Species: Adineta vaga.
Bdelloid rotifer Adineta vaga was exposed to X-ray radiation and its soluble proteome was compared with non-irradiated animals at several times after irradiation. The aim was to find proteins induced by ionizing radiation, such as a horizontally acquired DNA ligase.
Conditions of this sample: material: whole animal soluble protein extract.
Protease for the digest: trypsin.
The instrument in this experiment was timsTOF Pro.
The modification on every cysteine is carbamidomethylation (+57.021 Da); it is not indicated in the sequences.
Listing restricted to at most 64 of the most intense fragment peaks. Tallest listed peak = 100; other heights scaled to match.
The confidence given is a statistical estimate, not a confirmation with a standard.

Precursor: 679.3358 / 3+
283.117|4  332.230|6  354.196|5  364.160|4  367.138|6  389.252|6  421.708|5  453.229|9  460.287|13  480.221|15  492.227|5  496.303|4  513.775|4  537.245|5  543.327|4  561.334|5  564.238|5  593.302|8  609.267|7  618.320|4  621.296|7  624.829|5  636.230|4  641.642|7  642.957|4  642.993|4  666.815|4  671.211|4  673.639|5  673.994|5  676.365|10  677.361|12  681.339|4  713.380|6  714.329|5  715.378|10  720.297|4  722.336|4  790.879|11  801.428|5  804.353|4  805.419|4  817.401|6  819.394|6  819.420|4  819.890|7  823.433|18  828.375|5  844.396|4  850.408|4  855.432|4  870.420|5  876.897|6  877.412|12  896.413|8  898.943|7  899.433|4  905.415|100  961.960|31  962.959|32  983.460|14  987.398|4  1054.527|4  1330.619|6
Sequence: ILGN(+0.98)GHLEAFCFDTAGGKK (prob. 0.98)
Formula: C90H138N24O28S
Mass error: +1.1 ppm
Matched intensity: 52%
Bond coverage: 14 of 18
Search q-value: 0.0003
Measured neutral mass: 2034.986 Da
Explained peaks: 332.230 -> y3, 367.138 -> internal-GN(+0.98)GH, 389.252 -> y4, 460.287 -> y5, 492.227 -> y9++, 543.327 -> y6-H2O, 561.334 -> y6, 593.302 -> b6, 641.642 -> y18+++, 676.365 -> y7, 790.879 -> y14++, 805.419 -> y8-H2O, 819.394 -> y15++, 819.890 -> y15++ M+1, 823.433 -> y8, 876.897 -> y16++, 896.413 -> y17-H2O++, 905.415 -> y17++, 961.960 -> y18++, 983.460 -> y9, 1330.619 -> y12